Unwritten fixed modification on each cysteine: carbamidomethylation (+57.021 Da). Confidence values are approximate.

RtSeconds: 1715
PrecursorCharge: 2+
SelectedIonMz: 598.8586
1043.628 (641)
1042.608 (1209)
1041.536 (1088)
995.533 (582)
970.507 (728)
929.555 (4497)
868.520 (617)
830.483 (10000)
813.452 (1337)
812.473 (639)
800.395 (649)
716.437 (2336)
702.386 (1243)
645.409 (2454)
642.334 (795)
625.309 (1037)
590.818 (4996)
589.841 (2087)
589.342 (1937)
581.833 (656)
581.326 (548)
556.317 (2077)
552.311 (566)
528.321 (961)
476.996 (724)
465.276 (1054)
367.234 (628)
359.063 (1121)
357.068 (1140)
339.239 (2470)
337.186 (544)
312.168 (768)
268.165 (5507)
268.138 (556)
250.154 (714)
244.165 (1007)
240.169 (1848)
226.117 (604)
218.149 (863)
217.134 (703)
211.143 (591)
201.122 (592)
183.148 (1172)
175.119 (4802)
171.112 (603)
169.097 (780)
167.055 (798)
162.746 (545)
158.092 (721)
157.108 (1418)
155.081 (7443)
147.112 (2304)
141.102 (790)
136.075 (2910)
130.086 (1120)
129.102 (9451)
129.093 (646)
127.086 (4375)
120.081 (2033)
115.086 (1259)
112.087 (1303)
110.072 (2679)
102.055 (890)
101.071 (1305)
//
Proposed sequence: GPLVNASLRAAK, probability 99%
Calculated mass: 1195.7037 Da; Precursor mass error: -0.9 ppm; Intensity explained: 55%; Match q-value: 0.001; Taxon: Homo sapiens; Neutral mass: 1195.703 Da
Ion assignments: 147.11 = y1, 218.15 = y2, 645.41 = y6, 716.44 = y7, 830.48 = y8, 929.56 = y9, 465.28 = y9²⁺, 155.08 = b2, 268.17 = b3, 367.23 = b4, 552.31 = b6, 129.10 = y1-H2O, 130.09 = y1-NH3, 201.12 = y2-NH3, 812.47 = y8-H2O, 813.45 = y8-NH3, 250.15 = b3-H2O, 127.09 = a2, 240.17 = a3, 339.24 = a4, 183.15 = PL-CO internal, 211.14 = PL internal, 112.09 = Imm-R-NH3

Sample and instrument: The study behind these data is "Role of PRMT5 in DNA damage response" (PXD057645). In terms of species, the sample is from Homo sapiens. Digest: trypsin. Fragmentation by HCD; spectra measured on Orbitrap Exploris 240.